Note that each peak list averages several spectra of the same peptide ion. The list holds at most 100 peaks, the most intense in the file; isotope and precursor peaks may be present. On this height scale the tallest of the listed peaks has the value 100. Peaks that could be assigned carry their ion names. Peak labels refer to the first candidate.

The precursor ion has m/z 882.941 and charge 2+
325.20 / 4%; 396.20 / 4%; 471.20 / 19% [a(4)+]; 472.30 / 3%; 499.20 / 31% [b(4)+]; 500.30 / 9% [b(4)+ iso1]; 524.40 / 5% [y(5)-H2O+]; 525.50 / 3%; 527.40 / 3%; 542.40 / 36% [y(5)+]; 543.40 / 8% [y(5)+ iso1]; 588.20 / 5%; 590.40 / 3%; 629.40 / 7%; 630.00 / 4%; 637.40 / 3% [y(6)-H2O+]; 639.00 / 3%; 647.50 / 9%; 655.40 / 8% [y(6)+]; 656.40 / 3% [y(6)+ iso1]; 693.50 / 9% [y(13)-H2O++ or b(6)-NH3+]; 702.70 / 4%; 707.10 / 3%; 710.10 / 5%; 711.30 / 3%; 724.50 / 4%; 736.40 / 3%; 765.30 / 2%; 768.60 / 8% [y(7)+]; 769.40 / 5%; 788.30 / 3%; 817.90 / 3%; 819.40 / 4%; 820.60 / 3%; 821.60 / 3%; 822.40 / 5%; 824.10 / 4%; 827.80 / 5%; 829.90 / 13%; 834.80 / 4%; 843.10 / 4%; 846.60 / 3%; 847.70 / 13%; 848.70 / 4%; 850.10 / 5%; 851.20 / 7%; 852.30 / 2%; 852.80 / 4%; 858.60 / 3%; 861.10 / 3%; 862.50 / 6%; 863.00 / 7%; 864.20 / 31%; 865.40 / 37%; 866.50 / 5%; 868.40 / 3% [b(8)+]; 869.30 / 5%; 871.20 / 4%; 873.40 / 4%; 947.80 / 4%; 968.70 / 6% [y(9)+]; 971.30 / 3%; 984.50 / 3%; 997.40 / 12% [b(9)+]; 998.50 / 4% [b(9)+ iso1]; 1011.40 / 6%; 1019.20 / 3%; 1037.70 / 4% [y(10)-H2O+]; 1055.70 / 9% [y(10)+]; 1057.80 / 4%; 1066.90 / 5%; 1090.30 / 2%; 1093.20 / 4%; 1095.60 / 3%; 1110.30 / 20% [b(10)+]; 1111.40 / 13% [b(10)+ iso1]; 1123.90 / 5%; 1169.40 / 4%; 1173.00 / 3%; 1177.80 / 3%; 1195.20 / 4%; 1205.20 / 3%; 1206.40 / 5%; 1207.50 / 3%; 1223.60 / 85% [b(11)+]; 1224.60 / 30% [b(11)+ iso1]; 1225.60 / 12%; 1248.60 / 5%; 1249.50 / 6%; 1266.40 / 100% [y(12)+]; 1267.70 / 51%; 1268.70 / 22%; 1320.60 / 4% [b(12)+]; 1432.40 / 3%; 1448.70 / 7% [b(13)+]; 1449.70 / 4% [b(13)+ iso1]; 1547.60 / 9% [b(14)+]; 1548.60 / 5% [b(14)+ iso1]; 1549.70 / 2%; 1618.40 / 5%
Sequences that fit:
- C[Pyro-carbamidomethyl]FAHPNSAELLPQVAK (firm)
Theoretical neutral mass: 1763.8665 Da; Protein match: Large ribosomal subunit protein uL1m (mrpl1, Q9P6M9); Position in protein: 139-154; Organism: Schizosaccharomyces pombe; Stretches of unproven order: C1-H4, P5-N6, A15-K16

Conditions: This one is from Schizosaccharomyces pombe. The experiment used CID for fragmentation. MS2 resolution: low (0.5 m/z tolerance).